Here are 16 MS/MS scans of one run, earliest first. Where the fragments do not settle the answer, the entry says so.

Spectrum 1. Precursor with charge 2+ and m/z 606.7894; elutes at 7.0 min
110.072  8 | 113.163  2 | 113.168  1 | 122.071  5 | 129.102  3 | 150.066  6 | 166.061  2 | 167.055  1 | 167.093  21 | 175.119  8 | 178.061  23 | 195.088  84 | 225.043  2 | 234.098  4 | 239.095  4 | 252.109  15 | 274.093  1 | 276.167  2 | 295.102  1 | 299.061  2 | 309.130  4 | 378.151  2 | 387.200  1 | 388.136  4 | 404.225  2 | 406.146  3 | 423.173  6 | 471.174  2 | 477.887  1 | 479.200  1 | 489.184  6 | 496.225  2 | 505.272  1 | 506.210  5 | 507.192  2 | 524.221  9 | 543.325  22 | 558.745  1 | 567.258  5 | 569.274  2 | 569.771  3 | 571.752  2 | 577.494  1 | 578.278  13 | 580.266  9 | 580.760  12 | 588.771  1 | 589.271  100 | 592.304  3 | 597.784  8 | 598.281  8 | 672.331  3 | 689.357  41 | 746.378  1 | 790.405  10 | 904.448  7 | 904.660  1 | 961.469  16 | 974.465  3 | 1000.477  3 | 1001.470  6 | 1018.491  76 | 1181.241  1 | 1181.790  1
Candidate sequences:
1) GHGGNTPSTQTR (prob. 0.99)
PTMs: none; Backbone bonds with an ion: 11 of 11; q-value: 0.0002; Taxon: Phaffia rhodozyma; Measured neutral mass: 1211.564 Da; Order not shown by the fragments: none
Labelled peaks: 110.072 is Imm-H; 167.093 is a2+; 175.119 is y1+; 195.088 is b2+; 234.098 is b3-H2O+; 252.109 is b3+; 276.167 is y2+; 309.130 is b4+; 387.200 is y3-NH3+; 404.225 is y3+; 406.146 is b5-NH3+; 423.173 is b5+; 496.225 is a6+; 505.272 is y4+; 506.210 is b6-H2O+; 507.192 is b6-NH3+; 524.221 is b6+; 569.274 is y11-H2O++; 569.771 is y11-H2O++ isotope; 578.278 is y11++; 592.304 is y5+; 597.784 is precursor-H2O++; 598.281 is precursor-NH3++; 672.331 is y6-NH3+; 689.357 is y6+; 790.405 is y7+; 904.448 is y8+; 961.469 is y9+; 1000.477 is y10-H2O+; 1001.470 is y10-NH3+; 1018.491 is y10+

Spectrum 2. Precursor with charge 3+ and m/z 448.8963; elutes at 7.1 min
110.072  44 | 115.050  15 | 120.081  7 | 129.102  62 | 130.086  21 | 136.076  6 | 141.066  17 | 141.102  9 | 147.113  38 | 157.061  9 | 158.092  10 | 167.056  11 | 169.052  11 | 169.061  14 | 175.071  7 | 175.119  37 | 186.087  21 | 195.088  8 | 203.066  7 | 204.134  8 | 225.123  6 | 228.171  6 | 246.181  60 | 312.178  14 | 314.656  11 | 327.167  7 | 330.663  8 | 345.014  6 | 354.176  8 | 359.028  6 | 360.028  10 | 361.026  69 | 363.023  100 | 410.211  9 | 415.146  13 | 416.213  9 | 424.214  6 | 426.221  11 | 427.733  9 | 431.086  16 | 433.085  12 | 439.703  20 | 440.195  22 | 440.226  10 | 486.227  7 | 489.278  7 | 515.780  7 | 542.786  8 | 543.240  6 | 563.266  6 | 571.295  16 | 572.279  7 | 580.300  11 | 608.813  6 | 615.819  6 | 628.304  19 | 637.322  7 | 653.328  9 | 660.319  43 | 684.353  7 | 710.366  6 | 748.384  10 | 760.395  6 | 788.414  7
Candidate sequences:
1) ANEK[+114.0429]KPSDDVK (prob. 0.90)
2) ANEKK[+114.0429]PSDDVK (prob. 0.10)
PTMs: a diglycine remnant of ubiquitin on K4; Backbone bonds with an ion: 8 of 10; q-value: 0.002; Taxon: Phaffia rhodozyma; Measured neutral mass: 1343.667 Da; Order not shown by the fragments: S7-D9
Labelled peaks, taking the likeliest candidate: 129.102 is y1-H2O+; 130.086 is y1-NH3+; 147.113 is y1+; 158.092 is a2+; 169.061 is b2-NH3+; 186.087 is b2+; 228.171 is y2-H2O+; 246.181 is y2+; 330.663 is y6++; 415.146 is PSDD internal; 426.221 is b7-H2O++; 486.227 is NEK[+114.0429] internal; 515.780 is y8++; 563.266 is y5+; 571.295 is y9-H2O++; 580.300 is y9++; 637.322 is y10++; 660.319 is y6+; 788.414 is y7+

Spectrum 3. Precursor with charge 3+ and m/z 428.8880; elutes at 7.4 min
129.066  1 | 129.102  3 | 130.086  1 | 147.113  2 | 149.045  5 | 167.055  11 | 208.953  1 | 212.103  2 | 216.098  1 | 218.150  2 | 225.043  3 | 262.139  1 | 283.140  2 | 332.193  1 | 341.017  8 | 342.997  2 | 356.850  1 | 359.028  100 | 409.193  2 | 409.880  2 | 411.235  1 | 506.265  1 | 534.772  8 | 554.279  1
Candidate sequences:
1) RHDQK[+114.0429]MLDK (prob. 0.90)
PTMs: a diglycine remnant of ubiquitin on K5; Backbone bonds with an ion: 4 of 8; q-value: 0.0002; Taxon: Phaffia rhodozyma; Measured neutral mass: 1283.642 Da; Order not shown by the fragments: R1-D3, Q4-K5, M6-L7
Labelled peaks: 129.102 is y1-H2O+; 130.086 is y1-NH3+; 147.113 is y1+; 262.139 is y2+; 409.193 is b3+; 506.265 is y4+

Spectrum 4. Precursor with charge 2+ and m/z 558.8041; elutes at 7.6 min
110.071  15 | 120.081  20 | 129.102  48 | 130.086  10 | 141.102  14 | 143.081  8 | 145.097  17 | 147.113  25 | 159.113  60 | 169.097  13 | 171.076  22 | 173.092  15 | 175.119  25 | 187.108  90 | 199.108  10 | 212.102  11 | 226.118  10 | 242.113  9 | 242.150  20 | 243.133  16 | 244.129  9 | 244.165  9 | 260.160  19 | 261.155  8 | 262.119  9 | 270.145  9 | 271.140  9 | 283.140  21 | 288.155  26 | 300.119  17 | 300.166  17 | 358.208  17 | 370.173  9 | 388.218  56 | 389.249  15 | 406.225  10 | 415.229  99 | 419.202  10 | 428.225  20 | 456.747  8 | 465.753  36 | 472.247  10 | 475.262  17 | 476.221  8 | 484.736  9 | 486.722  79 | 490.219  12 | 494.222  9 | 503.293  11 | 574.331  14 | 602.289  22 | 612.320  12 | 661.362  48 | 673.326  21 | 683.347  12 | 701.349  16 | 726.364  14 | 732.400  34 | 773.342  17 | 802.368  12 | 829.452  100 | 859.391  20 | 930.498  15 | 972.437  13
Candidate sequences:
1) SVTPASANK[+114.0429]K (prob. 0.95)
PTMs: a diglycine remnant of ubiquitin on K9; Backbone bonds with an ion: 8 of 9; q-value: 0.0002; Taxon: Phaffia rhodozyma; Measured neutral mass: 1115.594 Da; Order not shown by the fragments: S1-V2
Labelled peaks: 129.102 is y1-H2O+; 130.086 is y1-NH3+; 147.113 is y1+; 159.113 is a2+; 169.097 is b2-H2O+; 187.108 is b2+; 199.108 is TP internal; 260.160 is a3+; 270.145 is b3-H2O+; 288.155 is b3+; 389.249 is y2+; 406.225 is y7-H2O++; 415.229 is y7++; 428.225 is ANK[+114.0429] internal; 456.747 is y8-H2O++; 465.753 is y8++; 503.293 is y3+; 574.331 is y4+; 661.362 is y5+; 683.347 is PASANK[+114.0429] internal; 732.400 is y6+; 829.452 is y7+; 930.498 is y8+

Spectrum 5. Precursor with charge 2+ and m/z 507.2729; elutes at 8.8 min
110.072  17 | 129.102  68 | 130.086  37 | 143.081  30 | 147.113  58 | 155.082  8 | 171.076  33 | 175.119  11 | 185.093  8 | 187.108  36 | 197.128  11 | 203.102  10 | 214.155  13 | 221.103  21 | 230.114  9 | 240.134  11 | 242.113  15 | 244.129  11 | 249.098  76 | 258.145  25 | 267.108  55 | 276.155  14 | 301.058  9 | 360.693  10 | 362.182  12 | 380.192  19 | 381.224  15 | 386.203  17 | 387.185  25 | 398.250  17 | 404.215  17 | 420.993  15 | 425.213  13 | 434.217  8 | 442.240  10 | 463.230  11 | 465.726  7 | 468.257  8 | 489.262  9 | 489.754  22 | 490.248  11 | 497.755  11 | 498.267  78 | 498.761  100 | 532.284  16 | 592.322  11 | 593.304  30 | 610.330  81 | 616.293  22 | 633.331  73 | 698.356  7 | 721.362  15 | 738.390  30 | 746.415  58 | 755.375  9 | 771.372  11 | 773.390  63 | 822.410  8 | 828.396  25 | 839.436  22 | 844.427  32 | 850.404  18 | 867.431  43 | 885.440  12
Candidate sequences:
1) QLRPDQEK (prob. 0.99)
PTMs: none; Backbone bonds with an ion: 4 of 7; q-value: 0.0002; Taxon: Phaffia rhodozyma; Measured neutral mass: 1012.531 Da; Order not shown by the fragments: Q1-R3, P4-D5
Labelled peaks: 129.102 is y1-H2O+; 130.086 is y1-NH3+; 147.113 is y1+; 214.155 is a2+; 258.145 is y2-H2O+; 276.155 is y2+; 360.693 is b6-H2O++; 381.224 is b3-NH3+; 386.203 is y3-H2O+; 387.185 is y3-NH3+; 398.250 is b3+; 404.215 is y3+; 425.213 is b7-H2O++; 434.217 is b7++; 498.267 is precursor-H2O++; 498.761 is precursor-NH3++; 592.322 is b5-H2O+; 593.304 is b5-NH3+; 610.330 is b5+; 616.293 is y5+; 721.362 is b6-NH3+; 738.390 is b6+; 755.375 is y6-NH3+; 839.436 is a7+; 850.404 is b7-NH3+; 867.431 is b7+

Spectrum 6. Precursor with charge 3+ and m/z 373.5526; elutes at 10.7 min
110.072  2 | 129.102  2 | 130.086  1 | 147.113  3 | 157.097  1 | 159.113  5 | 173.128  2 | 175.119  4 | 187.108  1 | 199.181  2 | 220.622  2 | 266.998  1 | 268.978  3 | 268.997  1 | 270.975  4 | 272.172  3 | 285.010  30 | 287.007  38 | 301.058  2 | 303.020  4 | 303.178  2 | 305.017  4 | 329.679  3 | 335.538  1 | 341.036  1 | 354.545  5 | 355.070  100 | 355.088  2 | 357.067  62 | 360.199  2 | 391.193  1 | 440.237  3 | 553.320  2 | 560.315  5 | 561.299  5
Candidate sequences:
1) [-17.0265]-QK[+114.0429]VILHQR (prob. 0.90)
PTMs: cyclisation to pyroglutamate on the N-terminus and a diglycine remnant of ubiquitin on K2; Backbone bonds with an ion: 4 of 7; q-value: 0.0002; Taxon: Phaffia rhodozyma; Measured neutral mass: 1117.636 Da; Order not shown by the fragments: Q1-I4
Labelled peaks: 110.072 is Imm-H; 175.119 is y1+; 220.622 is y3++; 303.178 is y2+; 440.237 is y3+; 553.320 is y4+

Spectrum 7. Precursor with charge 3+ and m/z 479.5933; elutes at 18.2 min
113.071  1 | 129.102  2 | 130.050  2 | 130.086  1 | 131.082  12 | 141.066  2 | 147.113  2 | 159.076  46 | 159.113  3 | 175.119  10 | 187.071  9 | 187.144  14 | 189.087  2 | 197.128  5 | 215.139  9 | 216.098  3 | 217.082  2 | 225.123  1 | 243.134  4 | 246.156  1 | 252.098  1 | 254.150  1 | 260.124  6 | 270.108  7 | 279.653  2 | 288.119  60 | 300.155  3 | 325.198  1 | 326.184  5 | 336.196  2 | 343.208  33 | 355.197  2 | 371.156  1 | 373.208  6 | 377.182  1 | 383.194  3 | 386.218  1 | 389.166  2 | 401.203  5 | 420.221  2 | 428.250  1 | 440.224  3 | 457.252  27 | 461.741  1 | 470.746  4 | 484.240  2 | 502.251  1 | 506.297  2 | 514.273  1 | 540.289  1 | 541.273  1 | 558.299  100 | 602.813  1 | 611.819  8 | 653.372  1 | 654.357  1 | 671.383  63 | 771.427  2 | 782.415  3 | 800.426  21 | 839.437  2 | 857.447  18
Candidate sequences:
1) TLSEEDKKPYVK (prob. 0.90)
PTMs: none; Backbone bonds with an ion: 3 of 11; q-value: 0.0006; Taxon: Phaffia rhodozyma; Measured neutral mass: 1435.758 Da; Order not shown by the fragments: T1-L2, S3-K8, P9-V11
Labelled peaks: 129.102 is y1-H2O+; 130.086 is y1-NH3+; 147.113 is y1+; 187.144 is a2+; 197.128 is b2-H2O+; 215.139 is b2+; 506.297 is y4+; 602.813 is y10-H2O++; 611.819 is y10++
Probable second peptide in the scan: TGEITNPAR, charge 2, m/z 479.75; its peaks: 159.076 is b2+; 175.119 is y1+; 246.156 is y2+; 288.119 is b3+; 343.208 is y3+; 401.203 is b4+; 457.252 is y4+; 502.251 is b5+; 558.299 is y5+; 671.383 is y6+; 800.426 is y7+; 857.447 is y8+

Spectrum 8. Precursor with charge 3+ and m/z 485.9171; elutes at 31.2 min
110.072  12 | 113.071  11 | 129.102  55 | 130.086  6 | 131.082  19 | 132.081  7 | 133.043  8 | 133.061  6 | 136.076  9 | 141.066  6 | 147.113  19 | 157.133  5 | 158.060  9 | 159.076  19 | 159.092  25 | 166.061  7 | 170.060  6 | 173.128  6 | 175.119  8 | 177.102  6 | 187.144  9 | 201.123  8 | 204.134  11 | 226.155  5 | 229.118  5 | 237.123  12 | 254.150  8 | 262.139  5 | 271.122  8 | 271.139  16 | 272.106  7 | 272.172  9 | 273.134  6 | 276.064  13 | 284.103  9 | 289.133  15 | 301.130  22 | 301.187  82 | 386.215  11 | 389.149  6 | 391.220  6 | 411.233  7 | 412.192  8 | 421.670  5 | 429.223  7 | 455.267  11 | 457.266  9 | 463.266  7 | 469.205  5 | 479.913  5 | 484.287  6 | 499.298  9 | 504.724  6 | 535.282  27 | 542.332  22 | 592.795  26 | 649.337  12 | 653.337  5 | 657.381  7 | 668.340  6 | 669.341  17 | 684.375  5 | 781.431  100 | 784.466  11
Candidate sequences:
1) GTLDC[+57.0215]KPNAINPR (prob. 0.99)
PTMs: carbamidomethylation on C5; Backbone bonds with an ion: 9 of 12; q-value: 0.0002; Taxon: Phaffia rhodozyma; Measured neutral mass: 1454.729 Da; Order not shown by the fragments: G1-T2, L3-D4, N8-A9
Labelled peaks: 131.082 is a2+; 133.043 is Imm-C(cam); 141.066 is b2-H2O+; 159.076 is b2+; 175.119 is y1+; 254.150 is b3-H2O+; 272.172 is y2+; 386.215 is y3+; 389.149 is LDC[+57.0215] internal; 391.220 is y7++; 411.233 is KPNA internal; 455.267 is y8++; 479.913 is precursor-H2O+++; 499.298 is y4+; 535.282 is y9++; 592.795 is b11++; 649.337 is y11++; 684.375 is y6+; 781.431 is y7+

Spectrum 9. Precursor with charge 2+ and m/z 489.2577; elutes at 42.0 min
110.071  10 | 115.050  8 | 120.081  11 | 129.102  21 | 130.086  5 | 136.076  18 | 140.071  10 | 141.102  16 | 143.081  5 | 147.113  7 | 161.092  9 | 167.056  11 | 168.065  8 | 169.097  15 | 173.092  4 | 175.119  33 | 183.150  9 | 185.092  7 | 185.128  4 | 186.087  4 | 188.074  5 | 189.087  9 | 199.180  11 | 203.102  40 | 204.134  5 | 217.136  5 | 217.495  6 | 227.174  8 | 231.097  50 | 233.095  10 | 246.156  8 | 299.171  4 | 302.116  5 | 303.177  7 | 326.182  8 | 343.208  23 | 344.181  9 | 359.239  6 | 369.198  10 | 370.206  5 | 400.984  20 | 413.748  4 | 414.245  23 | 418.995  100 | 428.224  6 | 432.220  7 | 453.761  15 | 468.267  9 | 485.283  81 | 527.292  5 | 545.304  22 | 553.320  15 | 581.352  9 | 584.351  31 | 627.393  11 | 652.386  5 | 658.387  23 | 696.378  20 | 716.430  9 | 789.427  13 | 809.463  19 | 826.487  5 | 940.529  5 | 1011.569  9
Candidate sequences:
1) TSMLLEQR (prob. 0.90)
PTMs: none; Backbone bonds with an ion: 6 of 7; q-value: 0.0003; Taxon: Phaffia rhodozyma; Measured neutral mass: 976.501 Da; Order not shown by the fragments: T1-S2
Labelled peaks: 161.092 is a2+; 175.119 is y1+; 189.087 is b2+; 302.116 is b3-H2O+; 303.177 is y2+; 432.220 is y3+; 527.292 is y4-H2O+; 545.304 is y4+; 658.387 is y5+; 789.427 is y6+

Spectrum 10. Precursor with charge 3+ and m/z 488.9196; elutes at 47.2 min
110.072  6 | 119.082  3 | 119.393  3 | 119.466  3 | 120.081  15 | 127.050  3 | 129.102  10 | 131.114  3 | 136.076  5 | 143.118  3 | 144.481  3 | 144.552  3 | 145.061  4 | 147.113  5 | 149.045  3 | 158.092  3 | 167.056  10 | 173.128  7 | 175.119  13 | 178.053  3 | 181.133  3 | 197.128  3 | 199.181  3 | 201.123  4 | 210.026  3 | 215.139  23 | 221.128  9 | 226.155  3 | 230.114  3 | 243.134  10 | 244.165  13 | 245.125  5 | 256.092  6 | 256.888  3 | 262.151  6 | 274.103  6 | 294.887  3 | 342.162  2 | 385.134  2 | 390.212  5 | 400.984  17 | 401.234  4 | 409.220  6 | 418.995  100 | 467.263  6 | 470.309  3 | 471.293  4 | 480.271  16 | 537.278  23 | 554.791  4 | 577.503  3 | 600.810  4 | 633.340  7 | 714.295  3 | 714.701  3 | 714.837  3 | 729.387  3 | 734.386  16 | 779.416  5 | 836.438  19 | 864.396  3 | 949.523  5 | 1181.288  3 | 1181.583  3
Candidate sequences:
1) LEGSELGK[+114.0429]GAFSR (prob. 0.99)
PTMs: a diglycine remnant of ubiquitin on K8; Backbone bonds with an ion: 8 of 12; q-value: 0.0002; Taxon: Phaffia rhodozyma; Measured neutral mass: 1463.737 Da; Order not shown by the fragments: L1-E2, G3-E5, G9-A10
Labelled peaks: 120.081 is Imm-F; 158.092 is y1-NH3+; 175.119 is y1+; 215.139 is a2+; 243.134 is b2+; 245.125 is y2-NH3+; 256.092 is EGS-H2O internal; 262.151 is y2+; 274.103 is EGS internal; 390.212 is y6++; 409.220 is y3+; 537.278 is y5+; 779.416 is y6+; 836.438 is y7+; 949.523 is y8+

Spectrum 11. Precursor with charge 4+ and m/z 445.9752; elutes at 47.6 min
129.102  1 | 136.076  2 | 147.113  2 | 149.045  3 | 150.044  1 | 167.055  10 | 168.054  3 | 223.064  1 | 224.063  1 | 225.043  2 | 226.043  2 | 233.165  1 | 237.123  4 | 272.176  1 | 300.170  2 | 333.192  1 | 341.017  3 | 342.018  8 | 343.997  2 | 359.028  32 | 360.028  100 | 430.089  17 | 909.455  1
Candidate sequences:
1) TYNLDHKPDGWHGLK (prob. 0.60)
2) something else (prob. 0.40)
Measured neutral mass: 1779.872 Da
Labelled peaks: 129.102 is y1-H2O+; 136.076 is Imm-Y; 147.113 is y1+; 237.123 is a2+; 909.455 is y8+

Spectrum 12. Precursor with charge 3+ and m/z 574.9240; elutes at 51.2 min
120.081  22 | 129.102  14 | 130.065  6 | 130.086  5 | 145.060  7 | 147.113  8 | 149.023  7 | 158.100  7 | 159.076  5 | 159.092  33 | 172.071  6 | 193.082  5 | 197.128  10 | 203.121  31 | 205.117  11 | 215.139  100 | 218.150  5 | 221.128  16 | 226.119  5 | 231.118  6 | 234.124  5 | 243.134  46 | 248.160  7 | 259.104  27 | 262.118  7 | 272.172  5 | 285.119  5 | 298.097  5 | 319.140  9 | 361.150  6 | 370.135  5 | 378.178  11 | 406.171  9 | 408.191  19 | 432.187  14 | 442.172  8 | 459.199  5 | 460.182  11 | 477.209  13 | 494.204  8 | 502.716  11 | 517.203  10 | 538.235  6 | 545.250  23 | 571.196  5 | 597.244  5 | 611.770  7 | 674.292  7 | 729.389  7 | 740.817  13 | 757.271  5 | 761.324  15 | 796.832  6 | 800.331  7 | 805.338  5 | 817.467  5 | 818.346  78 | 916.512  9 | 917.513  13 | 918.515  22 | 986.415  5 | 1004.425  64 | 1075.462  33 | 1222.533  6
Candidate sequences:
1) LESGNFAWGSEHC[+57.0215]TK (prob. 0.99)
PTMs: carbamidomethylation on C13; Backbone bonds with an ion: 12 of 14; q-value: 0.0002; Taxon: Phaffia rhodozyma; Measured neutral mass: 1721.750 Da; Order not shown by the fragments: S3-N5
Labelled peaks: 120.081 is Imm-F; 129.102 is y1-H2O+; 130.086 is y1-NH3+; 145.060 is SG internal; 147.113 is y1+; 159.092 is Imm-W; 172.071 is GN internal; 215.139 is a2+; 234.124 is NF-CO internal; 243.134 is b2+; 248.160 is y2+; 259.104 is SGN internal; 262.118 is NF internal; 298.097 is HC[+57.0215] internal; 319.140 is GNF internal; 406.171 is SGNF internal; 408.191 is y3+; 460.182 is WGSE internal; 494.204 is y8-NH3++; 502.716 is y8++; 538.235 is y9++; 545.250 is y4+; 611.770 is y10++; 674.292 is y5+; 740.817 is y13++; 761.324 is y6+; 796.832 is y14-NH3++; 800.331 is y7-H2O+; 805.338 is y14++; 818.346 is y7+; 986.415 is y8-H2O+; 1004.425 is y8+; 1075.462 is y9+; 1222.533 is y10+

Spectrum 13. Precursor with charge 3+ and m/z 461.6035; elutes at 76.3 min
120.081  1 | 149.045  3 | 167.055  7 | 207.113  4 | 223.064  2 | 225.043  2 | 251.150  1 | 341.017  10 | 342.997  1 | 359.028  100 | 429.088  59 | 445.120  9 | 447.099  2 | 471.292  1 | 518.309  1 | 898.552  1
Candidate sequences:
1) SFLHWIKPNLK (prob. 0.90)
PTMs: none; Backbone bonds with an ion: 3 of 10; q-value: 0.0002; Taxon: Phaffia rhodozyma; Measured neutral mass: 1381.789 Da; Order not shown by the fragments: S1-L3, W5-K7, P8-K11
Labelled peaks: 120.081 is Imm-F; 207.113 is a2+; 471.292 is y4+; 518.309 is y8++; 898.552 is y7+

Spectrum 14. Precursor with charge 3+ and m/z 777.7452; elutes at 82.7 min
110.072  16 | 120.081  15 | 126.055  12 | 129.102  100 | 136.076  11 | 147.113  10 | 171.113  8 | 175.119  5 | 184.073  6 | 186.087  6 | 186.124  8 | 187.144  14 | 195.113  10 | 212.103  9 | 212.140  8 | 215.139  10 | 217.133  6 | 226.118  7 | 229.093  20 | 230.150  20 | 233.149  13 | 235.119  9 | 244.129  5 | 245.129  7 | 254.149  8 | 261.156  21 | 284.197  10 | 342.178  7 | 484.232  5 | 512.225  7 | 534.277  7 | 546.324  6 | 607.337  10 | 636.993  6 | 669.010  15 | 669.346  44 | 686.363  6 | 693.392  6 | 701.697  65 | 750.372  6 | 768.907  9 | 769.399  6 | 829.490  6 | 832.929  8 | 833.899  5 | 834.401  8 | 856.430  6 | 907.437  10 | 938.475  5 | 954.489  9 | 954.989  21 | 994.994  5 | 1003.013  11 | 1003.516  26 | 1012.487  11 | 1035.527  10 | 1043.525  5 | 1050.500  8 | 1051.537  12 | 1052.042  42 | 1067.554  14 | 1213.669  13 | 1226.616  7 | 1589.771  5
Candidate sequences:
1) TKPPPFFYTGKPNYFATINK (prob. 0.90)
PTMs: none; Backbone bonds with an ion: 8 of 19; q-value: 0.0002; Taxon: Phaffia rhodozyma; Measured neutral mass: 2330.214 Da; Order not shown by the fragments: T1-K2, P5-K11, P12-Y14, A16-I18
Labelled peaks: 120.081 is Imm-F; 129.102 is y1-H2O+; 136.076 is Imm-Y; 147.113 is y1+; 212.140 is b2-H2O+; 230.150 is b2+; 244.129 is y2-NH3+; 261.156 is y2+; 534.277 is y9++; 546.324 is y5+; 669.010 is y17+++; 693.392 is y6+; 954.489 is y16++; 1003.013 is y17++; 1051.537 is y18++; 1067.554 is y9+

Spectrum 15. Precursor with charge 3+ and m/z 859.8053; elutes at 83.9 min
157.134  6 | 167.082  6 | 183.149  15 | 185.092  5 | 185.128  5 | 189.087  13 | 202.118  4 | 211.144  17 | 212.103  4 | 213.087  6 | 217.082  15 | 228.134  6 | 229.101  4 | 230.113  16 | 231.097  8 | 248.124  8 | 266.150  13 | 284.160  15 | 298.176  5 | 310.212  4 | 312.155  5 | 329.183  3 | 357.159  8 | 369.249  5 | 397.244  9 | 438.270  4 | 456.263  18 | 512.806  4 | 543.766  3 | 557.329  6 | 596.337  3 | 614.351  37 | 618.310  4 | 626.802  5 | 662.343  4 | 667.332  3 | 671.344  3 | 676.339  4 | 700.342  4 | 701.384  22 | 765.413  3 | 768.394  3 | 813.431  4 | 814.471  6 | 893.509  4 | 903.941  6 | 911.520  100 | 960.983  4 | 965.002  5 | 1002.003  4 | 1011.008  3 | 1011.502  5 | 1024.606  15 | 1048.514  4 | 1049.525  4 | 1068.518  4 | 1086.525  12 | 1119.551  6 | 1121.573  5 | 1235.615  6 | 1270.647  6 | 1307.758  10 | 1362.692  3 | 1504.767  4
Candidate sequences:
1) LAPMQTK[+114.0429]LDSAPSVLPLSPPSSVK (prob. 0.90)
PTMs: a diglycine remnant of ubiquitin on K7; Backbone bonds with an ion: 7 of 23; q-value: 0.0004; Taxon: Phaffia rhodozyma; Measured neutral mass: 2576.394 Da; Order not shown by the fragments: L1-A2, P3-A11, P12-V14, P19-K24
Labelled peaks: 157.134 is a2+; 167.082 is PS-H2O internal; 183.149 is LP-CO internal; 185.092 is PS internal; 185.128 is b2+; 202.118 is QT-CO internal; 211.144 is LP internal; 212.103 is QT-H2O internal; 229.101 is PM internal; 230.113 is QT internal; 266.150 is PSV-H2O internal; 284.160 is PSV internal; 298.176 is PLS internal; 310.212 is VLP internal; 357.159 is PMQ internal; 397.244 is PSVL internal; 456.263 is y9++; 512.806 is y10++; 596.337 is y6-H2O+; 614.351 is y6+; 700.342 is PMQTK[+114.0429] internal; 701.384 is y7+; 768.394 is b14-H2O++; 813.431 is PMQTK[+114.0429]L internal; 814.471 is y8+; 893.509 is y9-H2O+; 911.520 is y9+; 1024.606 is y10+; 1270.647 is b11+; 1307.758 is y13+

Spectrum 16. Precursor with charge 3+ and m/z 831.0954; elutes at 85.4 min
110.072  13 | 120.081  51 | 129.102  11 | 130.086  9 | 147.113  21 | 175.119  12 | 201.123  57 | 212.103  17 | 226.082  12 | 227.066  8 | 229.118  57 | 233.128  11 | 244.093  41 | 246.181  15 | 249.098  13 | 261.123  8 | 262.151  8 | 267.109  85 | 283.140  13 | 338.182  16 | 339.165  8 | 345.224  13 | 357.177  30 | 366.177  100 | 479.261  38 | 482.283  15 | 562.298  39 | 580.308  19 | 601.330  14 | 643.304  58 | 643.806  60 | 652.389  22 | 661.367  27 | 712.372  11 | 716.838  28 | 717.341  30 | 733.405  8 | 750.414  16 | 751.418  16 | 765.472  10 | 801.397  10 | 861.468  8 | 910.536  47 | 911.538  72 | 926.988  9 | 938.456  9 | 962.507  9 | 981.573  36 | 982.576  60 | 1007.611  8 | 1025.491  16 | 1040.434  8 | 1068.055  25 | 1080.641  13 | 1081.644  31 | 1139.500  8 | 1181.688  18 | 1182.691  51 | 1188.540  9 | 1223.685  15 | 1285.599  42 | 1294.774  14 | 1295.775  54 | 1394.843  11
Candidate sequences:
1) QDLPNAMNAAEITDK[+114.0429]LGLHGLR (prob. 0.99)
PTMs: a diglycine remnant of ubiquitin on K15; Backbone bonds with an ion: 13 of 21; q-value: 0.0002; Taxon: Phaffia rhodozyma; Measured neutral mass: 2490.264 Da; Order not shown by the fragments: Q1-D2, P4-N5, N8-A10, E11-I12, T13-D14, G17-L18, G20-L21
Labelled peaks: 110.072 is Imm-H; 175.119 is y1+; 226.082 is b2-H2O+; 227.066 is b2-NH3+; 244.093 is b2+; 339.165 is b3-H2O+; 345.224 is y3+; 357.177 is b3+; 482.283 is y4+; 652.389 is y6+; 712.372 is y19+++; 733.405 is y12++; 765.472 is y7+; 861.468 is y15++; 926.988 is y16++; 962.507 is y17++; 1007.611 is y8+; 1068.055 is y19++; 1223.685 is y10+

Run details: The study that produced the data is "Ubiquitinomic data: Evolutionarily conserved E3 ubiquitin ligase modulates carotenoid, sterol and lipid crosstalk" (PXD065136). Biological source: Phaffia rhodozyma. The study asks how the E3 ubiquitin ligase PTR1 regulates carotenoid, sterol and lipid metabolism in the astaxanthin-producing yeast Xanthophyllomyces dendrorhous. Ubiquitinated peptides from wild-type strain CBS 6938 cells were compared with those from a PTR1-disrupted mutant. Digest: trypsin. Instrument and fragmentation method: Q Exactive HF-X, HCD.